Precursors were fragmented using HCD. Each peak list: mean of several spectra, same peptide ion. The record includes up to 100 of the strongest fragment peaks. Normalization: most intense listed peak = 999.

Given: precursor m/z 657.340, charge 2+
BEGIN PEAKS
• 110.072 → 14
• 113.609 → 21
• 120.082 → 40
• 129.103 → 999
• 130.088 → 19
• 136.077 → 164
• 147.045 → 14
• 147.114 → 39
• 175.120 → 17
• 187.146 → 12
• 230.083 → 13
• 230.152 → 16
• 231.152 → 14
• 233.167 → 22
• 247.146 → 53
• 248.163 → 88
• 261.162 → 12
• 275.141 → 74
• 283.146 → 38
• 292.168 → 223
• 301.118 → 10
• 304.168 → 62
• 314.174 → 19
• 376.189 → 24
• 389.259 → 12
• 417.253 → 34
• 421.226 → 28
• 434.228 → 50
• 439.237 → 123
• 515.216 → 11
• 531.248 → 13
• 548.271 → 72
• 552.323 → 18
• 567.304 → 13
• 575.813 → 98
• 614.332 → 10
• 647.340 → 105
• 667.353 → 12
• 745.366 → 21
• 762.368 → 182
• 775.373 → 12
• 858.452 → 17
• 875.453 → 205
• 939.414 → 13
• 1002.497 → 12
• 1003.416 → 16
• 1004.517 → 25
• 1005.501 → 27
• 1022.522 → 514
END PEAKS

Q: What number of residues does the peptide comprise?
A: The peptide has 11 residues.

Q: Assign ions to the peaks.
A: F immonium at 120.082; y1-H2O at 129.103; y1-NH3 at 130.088; Y immonium at 136.077; y1 at 147.114; y2-H2O at 230.152; FI-CO internal at 233.167; y2 at 248.163; FI internal at 261.162; b2-NH3 at 275.141; b2 at 292.168; NGE internal at 301.118; FID internal at 376.189; KFI internal at 389.259; b3-H2O at 421.226; y4 at 434.228; b3 at 439.237; y5-NH3 at 531.248; y5 at 548.271; b4 at 552.323; y10-NH3²⁺ at 567.304; y10²⁺ at 575.813; y6 at 647.340; b5 at 667.353; y7 at 762.368; y8 at 875.453; y9-H2O at 1004.517; y9-NH3 at 1005.501; y9 at 1022.522

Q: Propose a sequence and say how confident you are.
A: YKFIDVNGETK (confident, 99%)

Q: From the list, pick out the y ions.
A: y1, y2, y4, y5, y6, y7, y8, y9 and y10.

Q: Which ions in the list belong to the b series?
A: b2, b3, b4 and b5.

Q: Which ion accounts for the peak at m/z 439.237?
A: m/z: 439.237 | Ion: b3 | Description: the first 3 residues (YKF), charge 1+